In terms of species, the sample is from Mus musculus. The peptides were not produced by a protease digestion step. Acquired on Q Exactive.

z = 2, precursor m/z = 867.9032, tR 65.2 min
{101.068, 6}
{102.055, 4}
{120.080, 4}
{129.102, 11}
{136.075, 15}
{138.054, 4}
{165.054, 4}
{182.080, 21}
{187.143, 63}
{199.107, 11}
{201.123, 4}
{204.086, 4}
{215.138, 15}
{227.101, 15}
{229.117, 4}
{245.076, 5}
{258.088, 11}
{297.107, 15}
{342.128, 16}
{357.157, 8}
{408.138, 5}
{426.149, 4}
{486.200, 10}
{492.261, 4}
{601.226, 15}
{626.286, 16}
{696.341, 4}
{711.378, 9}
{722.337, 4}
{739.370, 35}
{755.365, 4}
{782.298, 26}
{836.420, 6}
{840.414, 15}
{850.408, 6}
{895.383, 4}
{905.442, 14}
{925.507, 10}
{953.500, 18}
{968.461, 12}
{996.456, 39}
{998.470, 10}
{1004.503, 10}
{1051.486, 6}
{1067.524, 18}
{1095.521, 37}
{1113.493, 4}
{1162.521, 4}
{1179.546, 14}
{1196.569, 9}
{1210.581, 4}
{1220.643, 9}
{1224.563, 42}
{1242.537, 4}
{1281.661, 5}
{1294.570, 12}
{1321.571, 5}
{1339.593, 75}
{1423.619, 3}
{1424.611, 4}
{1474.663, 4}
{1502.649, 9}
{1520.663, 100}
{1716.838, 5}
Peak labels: y1 at 182.080 | y2 at 297.107 | y3 at 426.149 | y6 at 782.298 | y7 at 895.383 | y8 at 1051.486 | y9 at 1179.546 | y10 at 1294.570 | y11 at 1423.619 | y12 at 1520.663 | b2 at 215.138 | b7 at 840.414 | b8 at 953.500 | b10 at 1210.581 | y3-H2O at 408.138 | y9-NH3 at 1162.521 | y12-H2O at 1502.649 | a2 at 187.143 | a8 at 925.507 | int PED at 342.128 | int PC[+57.0215]V at 357.157 | int PC[+57.0215]VE at 486.200 | int PC[+57.0215]VED at 601.226 | int PEDQR at 626.286 | int PEDQRL at 739.370 | imm E at 102.055 | imm Y at 136.075 | y11 isotope at 1424.611
Leading candidate: TLPEDQRLPC[+57.0215]VEDY
How sure: very strong, 99%
Chemical formula: C74H115N19O27S; Calculated monoisotopic mass: 1733.7931 Da; Cleavages seen: 11 of 13; Taxon: Mus musculus; Residues whose order the peaks leave open: T1-L2, P9-C10